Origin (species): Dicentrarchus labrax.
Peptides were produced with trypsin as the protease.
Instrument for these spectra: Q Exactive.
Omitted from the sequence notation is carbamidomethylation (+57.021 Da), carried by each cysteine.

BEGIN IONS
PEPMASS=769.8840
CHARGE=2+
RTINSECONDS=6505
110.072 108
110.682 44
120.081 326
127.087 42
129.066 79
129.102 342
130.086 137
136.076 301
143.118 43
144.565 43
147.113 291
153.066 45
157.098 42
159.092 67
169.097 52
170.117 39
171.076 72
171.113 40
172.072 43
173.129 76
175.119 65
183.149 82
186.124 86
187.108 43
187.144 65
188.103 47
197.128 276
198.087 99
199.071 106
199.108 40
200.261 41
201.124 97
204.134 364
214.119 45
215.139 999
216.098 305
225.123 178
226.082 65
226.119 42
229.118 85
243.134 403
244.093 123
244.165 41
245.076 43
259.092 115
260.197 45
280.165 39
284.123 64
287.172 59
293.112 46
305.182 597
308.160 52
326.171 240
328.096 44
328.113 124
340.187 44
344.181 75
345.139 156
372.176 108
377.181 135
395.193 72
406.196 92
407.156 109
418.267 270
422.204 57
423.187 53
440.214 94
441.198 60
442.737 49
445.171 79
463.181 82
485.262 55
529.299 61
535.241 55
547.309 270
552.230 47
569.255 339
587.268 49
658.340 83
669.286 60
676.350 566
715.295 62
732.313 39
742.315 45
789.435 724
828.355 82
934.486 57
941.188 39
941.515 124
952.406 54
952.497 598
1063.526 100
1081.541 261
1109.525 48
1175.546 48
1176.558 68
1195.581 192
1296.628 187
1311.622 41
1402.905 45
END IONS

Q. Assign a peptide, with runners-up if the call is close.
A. ELTNEYLEELTGK (99%)

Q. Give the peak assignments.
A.
m/z 129.102: y1-H2O
m/z 130.086: y1-NH3
m/z 136.076: imm. Y
m/z 147.113: y1
m/z 186.124: y2-H2O
m/z 187.108: y2-NH3
m/z 188.103: internal TN-CO
m/z 198.087: internal TN-H2O
m/z 204.134: y2
m/z 215.139: a2
m/z 216.098: internal TN
m/z 225.123: b2-H2O
m/z 226.082: internal NE-H2O
m/z 243.134: b2
m/z 244.093: internal NE
m/z 259.092: internal EE
m/z 287.172: y3-H2O
m/z 293.112: internal EY
m/z 305.182: y3
m/z 326.171: b3-H2O
m/z 344.181: b3
m/z 345.139: internal TNE
m/z 372.176: internal LEE
m/z 406.196: internal EYL
m/z 407.156: internal NEY
m/z 418.267: y4
m/z 440.214: b4-H2O
m/z 441.198: b4-NH3
m/z 485.262: internal LEEL
m/z 529.299: y5-H2O
m/z 535.241: internal EYLE
m/z 547.309: y5
m/z 569.255: b5-H2O
m/z 587.268: b5
m/z 658.340: y6-H2O
m/z 676.350: y6
m/z 732.313: b6-H2O
m/z 789.435: y7
m/z 934.486: y8-H2O
m/z 952.497: y8
m/z 1063.526: y9-H2O
m/z 1081.541: y9
m/z 1195.581: y10
m/z 1296.628: y11

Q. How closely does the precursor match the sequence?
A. The mass error is +1.5 ppm, as the calculated m/z is 769.8829.

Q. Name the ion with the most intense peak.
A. That's a2 at m/z 215.139, in other words the first 2 residues (EL), charge 1+, minus CO.

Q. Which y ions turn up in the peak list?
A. y1, y2, y3, y4, y5, y6, y7, y8, y9, y10 and y11.

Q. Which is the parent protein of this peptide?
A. RNA helicase (dhx58, A0A8C4NUI7), residues 493 to 505.